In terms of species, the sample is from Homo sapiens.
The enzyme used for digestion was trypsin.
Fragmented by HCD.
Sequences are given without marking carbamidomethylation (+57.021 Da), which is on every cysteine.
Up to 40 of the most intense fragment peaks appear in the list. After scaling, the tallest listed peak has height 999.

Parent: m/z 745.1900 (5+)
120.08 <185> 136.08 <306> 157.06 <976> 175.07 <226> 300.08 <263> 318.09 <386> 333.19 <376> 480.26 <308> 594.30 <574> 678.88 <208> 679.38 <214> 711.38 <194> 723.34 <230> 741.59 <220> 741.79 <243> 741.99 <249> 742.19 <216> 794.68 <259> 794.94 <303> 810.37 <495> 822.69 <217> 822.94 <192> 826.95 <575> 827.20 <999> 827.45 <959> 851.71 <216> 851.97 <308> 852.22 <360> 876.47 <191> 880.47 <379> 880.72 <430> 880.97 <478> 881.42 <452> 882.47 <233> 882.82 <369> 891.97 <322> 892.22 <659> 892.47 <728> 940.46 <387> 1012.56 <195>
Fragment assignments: 333.19 y3 +ASR, 480.26 y4 +F, 594.30 y5 +N, 723.34 y6 +E, 810.37 y7 +S, 881.42 y8 +A, 882.47 y23 3+, 1012.56 y26 3+ +YNI, 822.94 y15-NH3 2+, 741.59 prec-H2O 5+, 741.79 prec-NH3 5+, 120.08 immonium F, 136.08 immonium Y, 741.99 prec-NH3 5+ isotope, 742.19 prec-NH3 5+ 2nd isotope
Best hit: (ac)-DSDVEVYNIIKKESNRQRVGLELIASENFASR
P(correct): 40%
Alternative assignments: DSDVEVYNIIK(ac)KESNRQRVGLELIASENFASR (confidence 30%); DSDVEVYNIIKK(ac)ESNRQRVGLELIASENFASR (confidence 20%)
Source protein: Serine hydroxymethyltransferase, cytosolic (SHMT1, P34896)
Neutral mass: 3720.914 Da